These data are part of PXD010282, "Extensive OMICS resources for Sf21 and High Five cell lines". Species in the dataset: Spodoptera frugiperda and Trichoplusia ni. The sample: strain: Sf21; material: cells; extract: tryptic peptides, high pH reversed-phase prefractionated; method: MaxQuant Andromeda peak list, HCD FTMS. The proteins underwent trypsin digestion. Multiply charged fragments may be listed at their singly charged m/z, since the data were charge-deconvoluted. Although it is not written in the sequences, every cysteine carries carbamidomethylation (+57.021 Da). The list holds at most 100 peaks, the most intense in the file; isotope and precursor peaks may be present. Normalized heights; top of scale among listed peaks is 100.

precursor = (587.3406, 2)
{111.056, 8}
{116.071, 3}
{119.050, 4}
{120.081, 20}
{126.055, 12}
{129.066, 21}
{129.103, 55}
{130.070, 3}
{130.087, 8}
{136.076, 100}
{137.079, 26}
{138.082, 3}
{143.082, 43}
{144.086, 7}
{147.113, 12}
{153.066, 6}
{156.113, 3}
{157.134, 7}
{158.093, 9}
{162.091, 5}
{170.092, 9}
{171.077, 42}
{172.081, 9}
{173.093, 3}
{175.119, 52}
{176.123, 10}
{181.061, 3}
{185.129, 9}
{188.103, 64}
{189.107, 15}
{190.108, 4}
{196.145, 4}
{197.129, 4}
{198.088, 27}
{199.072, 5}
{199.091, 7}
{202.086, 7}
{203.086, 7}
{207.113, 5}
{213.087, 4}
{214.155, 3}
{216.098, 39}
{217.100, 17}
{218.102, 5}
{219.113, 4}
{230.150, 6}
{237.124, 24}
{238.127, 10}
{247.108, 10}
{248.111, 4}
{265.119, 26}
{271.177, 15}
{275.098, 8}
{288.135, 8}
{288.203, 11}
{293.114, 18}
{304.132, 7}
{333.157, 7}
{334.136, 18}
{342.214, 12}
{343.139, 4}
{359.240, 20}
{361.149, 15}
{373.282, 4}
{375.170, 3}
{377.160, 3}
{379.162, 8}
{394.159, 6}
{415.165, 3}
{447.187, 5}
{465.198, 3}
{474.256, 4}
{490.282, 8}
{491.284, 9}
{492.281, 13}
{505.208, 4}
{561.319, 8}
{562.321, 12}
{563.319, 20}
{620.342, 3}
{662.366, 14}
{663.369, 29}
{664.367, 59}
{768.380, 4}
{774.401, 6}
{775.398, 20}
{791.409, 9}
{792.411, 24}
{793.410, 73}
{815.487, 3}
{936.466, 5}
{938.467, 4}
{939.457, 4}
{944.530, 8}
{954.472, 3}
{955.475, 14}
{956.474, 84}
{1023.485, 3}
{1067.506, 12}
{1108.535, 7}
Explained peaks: y_1-H2O (129.10); y_1 (147.11); y_1-NH3 (130.09); y_8 (944.53); b_2 (230.15); y_3 (373.28); y_7 (815.49)
Putative IDs:
1. TKEEALELLK (0.50)
2. none of these (0.50)
Precursor neutral mass: 1172.667 Da